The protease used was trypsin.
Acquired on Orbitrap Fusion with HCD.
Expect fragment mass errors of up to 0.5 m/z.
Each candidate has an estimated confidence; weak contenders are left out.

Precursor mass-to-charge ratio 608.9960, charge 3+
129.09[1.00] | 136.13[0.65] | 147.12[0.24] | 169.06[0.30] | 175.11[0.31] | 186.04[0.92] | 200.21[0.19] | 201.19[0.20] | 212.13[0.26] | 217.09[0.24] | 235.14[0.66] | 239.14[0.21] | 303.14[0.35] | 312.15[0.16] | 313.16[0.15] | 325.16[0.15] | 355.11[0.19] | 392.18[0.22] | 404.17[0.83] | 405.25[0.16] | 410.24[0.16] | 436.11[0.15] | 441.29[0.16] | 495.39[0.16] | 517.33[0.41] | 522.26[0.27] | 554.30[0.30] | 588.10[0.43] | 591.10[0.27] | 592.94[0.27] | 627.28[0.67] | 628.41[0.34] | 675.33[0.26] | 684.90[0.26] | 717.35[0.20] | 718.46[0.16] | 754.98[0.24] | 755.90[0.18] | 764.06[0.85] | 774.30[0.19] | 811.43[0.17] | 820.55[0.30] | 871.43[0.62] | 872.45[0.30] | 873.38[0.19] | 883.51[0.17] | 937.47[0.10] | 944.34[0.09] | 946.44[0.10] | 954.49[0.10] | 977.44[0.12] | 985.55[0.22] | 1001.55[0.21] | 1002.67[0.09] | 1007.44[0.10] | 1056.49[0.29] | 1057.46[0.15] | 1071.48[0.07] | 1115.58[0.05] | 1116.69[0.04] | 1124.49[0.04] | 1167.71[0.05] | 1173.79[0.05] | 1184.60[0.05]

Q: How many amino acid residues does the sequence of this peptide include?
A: Length: 19 residues.

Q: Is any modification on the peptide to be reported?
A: No, none to report.

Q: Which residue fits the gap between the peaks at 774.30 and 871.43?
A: The peaks are 97.13 apart, matching proline (P) with residue mass 97.05.

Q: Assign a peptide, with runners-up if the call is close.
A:
#1 ANLGTALKANPFGGASHAK | confident, 99%

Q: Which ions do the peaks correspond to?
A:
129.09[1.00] [y_1-H2O] | 136.13[0.65] [n/a] | 147.12[0.24] [y_1] | 169.06[0.30] [b_2-NH3] | 175.11[0.31] [n/a] | 186.04[0.92] [b_2] | 200.21[0.19] [y_2-H2O] | 201.19[0.20] [y_2-NH3] | 212.13[0.26] [n/a] | 217.09[0.24] [n/a] | 235.14[0.66] [n/a] | 239.14[0.21] [n/a] | 303.14[0.35] [n/a] | 312.15[0.16] [n/a] | 313.16[0.15] [n/a] | 325.16[0.15] [n/a] | 355.11[0.19] [y_3] | 392.18[0.22] [n/a] | 404.17[0.83] [n/a] | 405.25[0.16] [n/a] | 410.24[0.16] [n/a] | 436.11[0.15] [y_9 2+] | 441.29[0.16] [n/a] | 495.39[0.16] [n/a] | 517.33[0.41] [b_11-H2O 2+] | 522.26[0.27] [n/a] | 554.30[0.30] [n/a] | 588.10[0.43] [n/a] | 591.10[0.27] [n/a] | 592.94[0.27] [y_12 2+] | 627.28[0.67] [y_7] | 628.41[0.34] [n/a] | 675.33[0.26] [n/a] | 684.90[0.26] [y_14 2+] | 717.35[0.20] [n/a] | 718.46[0.16] [n/a] | 754.98[0.24] [y_16-H2O 2+] | 755.90[0.18] [n/a] | 764.06[0.85] [y_16 2+] | 774.30[0.19] [y_8] | 811.43[0.17] [n/a] | 820.55[0.30] [y_17 2+] | 871.43[0.62] [y_9] | 872.45[0.30] [y_9 iso1] | 873.38[0.19] [n/a] | 883.51[0.17] [n/a] | 937.47[0.10] [n/a] | 944.34[0.09] [n/a] | 946.44[0.10] [n/a] | 954.49[0.10] [b_10] | 977.44[0.12] [n/a] | 985.55[0.22] [y_10] | 1001.55[0.21] [n/a] | 1002.67[0.09] [n/a] | 1007.44[0.10] [n/a] | 1056.49[0.29] [y_11] | 1057.46[0.15] [y_11 iso1] | 1071.48[0.07] [n/a] | 1115.58[0.05] [n/a] | 1116.69[0.04] [n/a] | 1124.49[0.04] [n/a] | 1167.71[0.05] [y_12-NH3] | 1173.79[0.05] [n/a] | 1184.60[0.05] [y_12]

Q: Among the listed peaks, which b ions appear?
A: b2 and b10.

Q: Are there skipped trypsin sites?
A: 1, after K8.